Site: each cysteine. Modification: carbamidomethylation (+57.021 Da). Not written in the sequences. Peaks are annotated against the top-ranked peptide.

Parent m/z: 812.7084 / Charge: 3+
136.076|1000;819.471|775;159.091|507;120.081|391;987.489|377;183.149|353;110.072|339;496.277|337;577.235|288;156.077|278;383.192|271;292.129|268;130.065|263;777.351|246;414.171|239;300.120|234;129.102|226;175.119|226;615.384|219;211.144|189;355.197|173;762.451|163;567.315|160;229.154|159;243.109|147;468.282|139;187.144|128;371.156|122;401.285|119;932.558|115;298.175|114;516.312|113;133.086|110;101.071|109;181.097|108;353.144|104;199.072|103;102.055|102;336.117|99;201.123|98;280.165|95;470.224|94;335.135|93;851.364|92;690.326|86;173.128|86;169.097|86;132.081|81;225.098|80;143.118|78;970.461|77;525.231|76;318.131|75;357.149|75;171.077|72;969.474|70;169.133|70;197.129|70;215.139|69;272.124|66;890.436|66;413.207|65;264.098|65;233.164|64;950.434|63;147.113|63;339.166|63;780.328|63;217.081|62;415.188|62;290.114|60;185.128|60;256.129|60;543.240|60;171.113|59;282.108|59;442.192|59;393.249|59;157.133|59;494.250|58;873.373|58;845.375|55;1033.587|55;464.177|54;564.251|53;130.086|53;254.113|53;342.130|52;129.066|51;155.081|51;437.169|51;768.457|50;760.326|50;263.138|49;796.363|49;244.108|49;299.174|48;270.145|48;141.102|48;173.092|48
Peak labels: 156.077 -> y1, 243.109 -> y2, 357.149 -> y3, 414.171 -> y4, 577.235 -> y5, 690.326 -> y6, 777.351 -> y7, 890.436 -> y8, 987.489 -> y9, 494.250 -> y9++, 336.117 -> b3, 464.177 -> b4, 225.098 -> y2-H2O, 760.326 -> y7-NH3, 969.474 -> y9-H2O, 970.461 -> y9-NH3, 256.129 -> int PAS, 280.165 -> int PLS-H2O, 298.175 -> int PLS, 335.135 -> int YGN, 371.156 -> int PASD, 442.192 -> int PASDA, 543.240 -> int PASDAT, 101.071 -> Q immonium, 110.072 -> H immonium, 136.076 -> Y immonium, 159.091 -> W immonium
Best candidate: GDYQPASDATSGWLPLSLYGNSH
Match confidence: 0.99
Modified residues: none; Observed mass: 2435.103 Da; Specificity: one end was not made by the enzyme; Residues the ladder does not order: G1-Y3, P5-L14

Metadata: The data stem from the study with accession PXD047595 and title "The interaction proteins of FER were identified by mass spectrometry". Source species: Arabidopsis thaliana. Experimental condition: genotype: FER-GFP transgenic; treatment: FER-GFP pull-down. The digesting enzyme was trypsin. These are HCD spectra acquired on Q Exactive Plus.